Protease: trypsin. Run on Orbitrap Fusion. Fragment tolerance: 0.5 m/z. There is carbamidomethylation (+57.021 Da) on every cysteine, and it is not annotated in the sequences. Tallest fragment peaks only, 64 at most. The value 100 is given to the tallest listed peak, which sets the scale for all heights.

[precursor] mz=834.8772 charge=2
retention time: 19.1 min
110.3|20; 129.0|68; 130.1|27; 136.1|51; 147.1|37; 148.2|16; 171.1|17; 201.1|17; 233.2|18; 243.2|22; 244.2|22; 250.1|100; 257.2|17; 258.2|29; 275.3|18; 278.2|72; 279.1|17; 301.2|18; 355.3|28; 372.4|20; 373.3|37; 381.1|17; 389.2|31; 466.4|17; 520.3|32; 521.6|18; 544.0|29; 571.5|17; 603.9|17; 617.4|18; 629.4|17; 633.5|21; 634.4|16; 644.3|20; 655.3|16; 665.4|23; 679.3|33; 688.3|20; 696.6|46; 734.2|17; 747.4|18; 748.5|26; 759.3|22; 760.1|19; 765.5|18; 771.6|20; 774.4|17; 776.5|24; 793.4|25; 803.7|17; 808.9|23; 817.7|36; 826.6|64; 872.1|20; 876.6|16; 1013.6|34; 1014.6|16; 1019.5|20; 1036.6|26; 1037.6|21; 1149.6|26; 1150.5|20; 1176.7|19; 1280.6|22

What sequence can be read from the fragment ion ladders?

With m/z 834.8772 and charge 2+, the precursor has a neutral mass of 1667.740 Da.

y ladder from the C-terminus, baseline water + proton = 19.018:
y1 147.1: +128.1 = K/Q
y2 275.3: +128.2 = K/Q
y3 389.2: +113.9 = N
y4 520.3: +131.1 = M
y5 633.5: +113.2 = L/I
y6 748.5: +115.0 = D
y7 876.6: +128.1 = K/Q
y8 1013.6: +137.0 = H
y9 1176.7: +163.1 = Y
How far from the last y ion to MH+? 492.0 = an unread stretch

The b-ion series, read from the N-terminus, with a start of 1.007 (one proton):
b2 278.2: +277.2 = perhaps N + Y (order unknown)
b? 793.4: +515.2 = an unread stretch
b? 1036.6: +243.2 = perhaps D + K/Q, or E + N, or G + W, or R + S (order unknown)
b? 1149.6: +113.0 = L/I
b? 1280.6: +131.0 = M
What is left from the last b ion to MH+ less water: 370.1 = an unread stretch

From b 278.2, y 1176.7 and the neutral mass: 214.9 = perhaps K/Q + S, or N + T (order unknown)

Sequence with mass gaps: <gap 277.2><gap 214.9>YH(K/Q)DLMN(K/Q)(K/Q). Each L may be isoleucine.

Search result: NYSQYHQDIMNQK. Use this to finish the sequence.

The gap of 277.2 is NY, calculated 277.106.
The gap of 214.9 is SQ, calculated 215.091.
Total: 1667.736 Da calculated, 1667.740 Da from the precursor.

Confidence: 0.99
Peak annotations:
mz,ion
147.1,y1
275.3,y2
389.2,y3
520.3,y4
633.5,y5
748.5,y6
876.6,y7
1013.6,y8
1176.7,y9
696.6,y11 2+
278.2,b2
793.4,b6
1036.6,b8
1149.6,b9
1280.6,b10
257.2,y2-H2O
258.2,y2-NH3
372.4,y3-NH3
776.5,b6-NH3
1019.5,b8-NH3
250.1,a2
110.3,immonium H
136.1,immonium Y
1014.6,y8 iso1
1037.6,b8 iso1
1150.5,b9 iso1